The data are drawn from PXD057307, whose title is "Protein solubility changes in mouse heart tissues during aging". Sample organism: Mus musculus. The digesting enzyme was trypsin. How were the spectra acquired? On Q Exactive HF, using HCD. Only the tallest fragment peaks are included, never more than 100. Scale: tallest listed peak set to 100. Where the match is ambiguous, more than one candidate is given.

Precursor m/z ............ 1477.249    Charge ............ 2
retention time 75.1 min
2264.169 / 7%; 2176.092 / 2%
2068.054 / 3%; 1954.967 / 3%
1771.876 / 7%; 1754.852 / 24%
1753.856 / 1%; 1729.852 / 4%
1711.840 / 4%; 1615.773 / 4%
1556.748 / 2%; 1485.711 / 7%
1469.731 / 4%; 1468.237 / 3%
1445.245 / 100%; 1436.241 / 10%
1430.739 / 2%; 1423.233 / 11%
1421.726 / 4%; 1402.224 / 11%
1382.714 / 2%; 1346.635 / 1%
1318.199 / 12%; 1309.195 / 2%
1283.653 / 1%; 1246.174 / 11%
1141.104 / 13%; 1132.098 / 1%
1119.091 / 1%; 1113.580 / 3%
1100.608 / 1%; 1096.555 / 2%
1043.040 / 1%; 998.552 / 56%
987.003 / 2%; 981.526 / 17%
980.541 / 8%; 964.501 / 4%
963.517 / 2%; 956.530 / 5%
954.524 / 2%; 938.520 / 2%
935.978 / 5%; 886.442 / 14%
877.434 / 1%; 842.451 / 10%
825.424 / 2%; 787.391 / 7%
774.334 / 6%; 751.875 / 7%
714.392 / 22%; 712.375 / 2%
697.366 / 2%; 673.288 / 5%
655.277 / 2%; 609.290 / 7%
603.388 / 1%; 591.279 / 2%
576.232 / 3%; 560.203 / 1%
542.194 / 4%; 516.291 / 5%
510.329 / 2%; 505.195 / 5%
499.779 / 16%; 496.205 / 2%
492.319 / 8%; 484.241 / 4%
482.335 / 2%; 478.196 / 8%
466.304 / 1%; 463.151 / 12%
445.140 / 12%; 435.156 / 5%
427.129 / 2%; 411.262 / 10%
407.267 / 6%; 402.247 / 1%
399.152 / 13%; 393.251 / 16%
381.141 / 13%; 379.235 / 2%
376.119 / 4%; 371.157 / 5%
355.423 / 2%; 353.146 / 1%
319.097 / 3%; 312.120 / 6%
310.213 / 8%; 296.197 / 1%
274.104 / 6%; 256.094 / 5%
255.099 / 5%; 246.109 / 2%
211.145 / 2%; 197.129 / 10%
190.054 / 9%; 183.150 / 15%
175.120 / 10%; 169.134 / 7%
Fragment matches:
y1+ +R 175.120
y4+ +GGL 402.247
y6+ +GG 516.291
y8+ +PT 714.392
y10+ +QR 998.552
y11+ +D 1113.580
y14++ +PYE 751.875
y15++ +A 787.391
y17+ +PT 1771.876
y17++ 886.442
y18++ +V 935.978
y20++ +LT 1043.040
y22++ +PV 1141.104
y24++ +PI 1246.174
y26++ +GS 1318.199
y27++ +E 1382.714
b1+ +(+42.01)-M(+15.99) 190.054
b2+ +E 319.097
b3+ +G 376.119
b4+ +S 463.151
b5+ +P 560.203
b6+ +I 673.288
y8-NH3+ 697.366
y10-H2O+ 980.541
y10-NH3+ 981.526
y11-NH3+ 1096.555
y14-NH3+ 1485.711
y15-NH3+ 1556.748
y17-H2O+ 1753.856
y17-NH3+ 1754.852
y17-H2O++ 877.434
y19-NH3+ 1954.967
y20-NH3+ 2068.054
y22-NH3+ 2264.169
y22-H2O++ 1132.098
y26-H2O++ 1309.195
b2-CH4SO+ 255.099
b3-CH4SO+ 312.120
b4-CH4SO+ 399.152
b4-H2O+ 445.140
b5-CH4SO+ 496.205
b5-H2O+ 542.194
b6-CH4SO+ 609.290
b6-H2O+ 655.277
b20-CH4SO+ 2176.092
a4+ 435.156
prec-CH4SO++ 1445.245
prec-H2O++ 1468.237
internal PV-CO 169.134
internal PI-CO 183.150
internal PV 197.129
internal PI 211.145
internal EGS-H2O 256.094
internal EGS 274.104
internal IPV 310.213
internal EGSP 371.157
internal PIPV 407.267
internal PVLT 411.262
internal PYED 505.195
internal PVLTV 510.329
Best candidate: (+42.01)-M(+15.99)EGSPIPVLTVPTAPYEDQRPTGGGGLR - very strong
Molecular formula: C128H205N35O43S
Theoretical neutral mass: 2952.4651 Da
Matched intensity: 75%
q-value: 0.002
From protein: Phosphoglucomutase-like protein 5 (Pgm5, Q8BZF8)
Order not shown by the fragments: P7-V8, L9-T10, P12-T13, P15-E17, Q19-R20, P21-T22, G25-L27